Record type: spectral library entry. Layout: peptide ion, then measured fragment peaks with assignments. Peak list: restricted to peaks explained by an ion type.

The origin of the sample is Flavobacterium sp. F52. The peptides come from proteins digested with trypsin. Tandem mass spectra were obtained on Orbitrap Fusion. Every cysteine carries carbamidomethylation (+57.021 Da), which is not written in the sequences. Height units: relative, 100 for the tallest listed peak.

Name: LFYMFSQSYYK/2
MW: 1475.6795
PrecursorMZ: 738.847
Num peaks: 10
233.167 24 a2
261.162 42 b2
366.150 17 int MFS
424.222 43 b3
560.274 16 y4
608.765 11 y9^2
775.359 96 y6
922.428 100 y7
1053.470 41 y8
1216.530 36 y9
Confidence in the match: 99%

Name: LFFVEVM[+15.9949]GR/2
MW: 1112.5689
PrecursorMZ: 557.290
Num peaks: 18
233.167 4 a2
261.161 12 b2
295.146 3 y5-H2O^2
379.178 6 y3
408.225 5 b3
414.244 4 y4-CH4SO
427.215 6 y7^2
478.244 16 y4
500.746 4 y8^2
525.290 3 prec-CH4SO^2
543.287 23 y5-CH4SO
589.273 3 y5-H2O
607.283 76 y5
642.354 41 y6-CH4SO
706.353 81 y6
789.424 42 y7-CH4SO
853.421 100 y7
1000.491 14 y8
Confidence in the match: 99%

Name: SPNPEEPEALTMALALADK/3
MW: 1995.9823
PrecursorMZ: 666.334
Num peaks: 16
227.104 6 int PE
446.260 28 y4
517.299 36 y5
559.315 8 y11^2
630.382 42 y6
636.256 16 b6-H2O
637.243 7 b6-NH3
654.273 52 b6
672.371 8 y13^2
701.413 100 y7
727.880 10 y14-H2O^2
832.459 49 y8
880.362 25 b8
933.507 41 y9
951.398 44 b9
1147.519 12 b11-H2O
Confidence in the match: 99%

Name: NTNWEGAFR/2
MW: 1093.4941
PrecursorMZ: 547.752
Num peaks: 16
216.100 7 b2
312.130 6 b3-H2O
322.185 11 y2
330.140 8 b3
393.219 5 y3
450.244 72 y4
481.724 5 y8-H2O^2
538.748 14 prec-H2O^2
539.241 24 prec-NH3^2
561.275 8 y5-H2O
579.286 95 y5
756.298 3 b7-NH3
765.365 100 y6
862.380 11 y7-NH3
879.408 86 y7
980.448 3 y8
Confidence in the match: 99%

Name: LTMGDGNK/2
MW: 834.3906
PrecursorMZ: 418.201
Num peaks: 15
215.141 2 b2
244.132 4 y2-NH3
261.156 3 y2
318.176 13 y3
344.119 4 int GDGN
361.119 4 int MGDG
409.199 7 prec-H2O^2
433.202 6 y4
473.199 4 y5-NH3
490.224 64 y5
603.253 7 y6-H2O
604.240 6 y6-NH3
621.263 100 y6
704.302 7 y7-H2O
722.312 75 y7
Confidence in the match: 99%